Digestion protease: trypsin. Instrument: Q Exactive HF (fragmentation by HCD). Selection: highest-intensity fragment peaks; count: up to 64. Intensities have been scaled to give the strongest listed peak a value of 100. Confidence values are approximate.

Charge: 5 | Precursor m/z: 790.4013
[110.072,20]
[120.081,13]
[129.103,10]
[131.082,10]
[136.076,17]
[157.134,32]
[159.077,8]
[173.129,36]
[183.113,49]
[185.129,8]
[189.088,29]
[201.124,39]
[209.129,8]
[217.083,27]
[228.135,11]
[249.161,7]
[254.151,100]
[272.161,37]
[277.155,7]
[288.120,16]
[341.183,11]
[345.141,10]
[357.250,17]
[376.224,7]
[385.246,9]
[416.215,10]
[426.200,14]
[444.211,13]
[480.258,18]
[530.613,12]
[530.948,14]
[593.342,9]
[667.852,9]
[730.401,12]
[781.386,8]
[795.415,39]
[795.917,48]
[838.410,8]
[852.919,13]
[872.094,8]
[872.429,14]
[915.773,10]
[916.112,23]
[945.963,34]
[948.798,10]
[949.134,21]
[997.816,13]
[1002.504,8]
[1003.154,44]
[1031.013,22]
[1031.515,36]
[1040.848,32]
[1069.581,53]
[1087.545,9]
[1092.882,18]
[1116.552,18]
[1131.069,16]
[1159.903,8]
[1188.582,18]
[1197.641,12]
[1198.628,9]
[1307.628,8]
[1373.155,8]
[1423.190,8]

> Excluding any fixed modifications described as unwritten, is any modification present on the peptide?
No, none.

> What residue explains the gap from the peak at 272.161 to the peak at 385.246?
A gap of 113.085 fits leucine or isoleucine (L/I), residue mass 113.084.

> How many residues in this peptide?
37 residues.

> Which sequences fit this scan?
1. ISALSEAGVIYVMTHDSIGLGEDGPTHQPIEHIASFR	99%

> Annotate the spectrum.
Imm-H (110.072); Imm-F (120.081); int(SA-28) (131.082); Imm-Y (136.076); int(AL-28) (157.134); int(SA) (159.077); a2 (173.129); b2-18 (183.113); int(AL) (185.129); int(SE-28) (189.088); b2 (201.124); int(SE) (217.083); int(AGV) (228.135); int(IY-28) (249.161); b3-18 (254.151); b3 (272.161); int(IY) (277.155); int(SEA) (288.120); int(SEAG) (345.141); a4 (357.250); int(VIY) (376.224); b4 (385.246); y4 (480.258); y14^3 (530.613); y14^3 M+1 (530.948); y5 (593.342); y11^2 (667.852); y6 (730.401); y14^2 (795.415); y14^2 M+1 (795.917); y23^3 (838.410); y24^3 (872.094); y24^3 M+1 (872.429); y25^3 (915.773); y25^3 M+1 (916.112); y17^2 (945.963); y26^3 (948.798); y26^3 M+1 (949.134); y18^2 (1002.504); y27^3 (1003.154); y19^2 (1031.013); y19^2 M+1 (1031.515); y28^3 (1040.848); y9 (1069.581); y20^2 (1087.545); y30^3 (1092.882); y31^3 (1116.552); y21^2 (1131.069); y22^2 (1188.582); y10 (1197.641); y25^2 (1373.155)

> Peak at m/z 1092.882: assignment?
At m/z 1092.882 the ion is y30^3, which denotes the last 30 residues (GVIYVMTHDSIGLGEDGPTHQPIEHIASFR), charge 3+.

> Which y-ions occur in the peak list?
y4, y5, y6, y9, y10, y11, y14, y17, y18, y19, y20, y21, y22, y23, y24, y25, y26, y27, y28, y30 and y31.